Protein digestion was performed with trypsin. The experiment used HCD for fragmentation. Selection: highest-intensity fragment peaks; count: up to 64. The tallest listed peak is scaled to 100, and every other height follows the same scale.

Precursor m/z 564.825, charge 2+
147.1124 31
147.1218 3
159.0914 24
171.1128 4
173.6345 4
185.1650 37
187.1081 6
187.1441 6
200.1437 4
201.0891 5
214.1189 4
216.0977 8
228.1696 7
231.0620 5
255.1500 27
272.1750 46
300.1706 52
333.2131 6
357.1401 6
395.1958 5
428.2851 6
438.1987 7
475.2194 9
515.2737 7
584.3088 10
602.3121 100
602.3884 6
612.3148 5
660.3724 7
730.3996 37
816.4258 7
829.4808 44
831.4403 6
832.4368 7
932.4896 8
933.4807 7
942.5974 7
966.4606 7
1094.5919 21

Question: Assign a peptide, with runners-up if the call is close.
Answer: WLVKPGDSVK (99%)

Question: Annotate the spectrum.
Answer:
- y1, 147.1124
- y3, 333.2131
- y6, 602.3121
- y7, 730.3996
- y8, 829.4808
- b2, 300.1706
- y2-H2O, 228.1696
- y6-H2O, 584.3088
- a2, 272.1750
- int SV, 187.1081
- int PGDS, 357.1401
- immonium W, 159.0914

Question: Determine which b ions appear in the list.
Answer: b2.

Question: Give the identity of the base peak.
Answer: The peak at m/z 602.3121 is y6: the last 6 residues (PGDSVK), charge 1+.

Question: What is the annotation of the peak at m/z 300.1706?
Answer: m/z 300.1706 represents b2, namely the first 2 residues (WL), charge 1+.

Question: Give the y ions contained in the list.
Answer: y1, y3, y6, y7 and y8.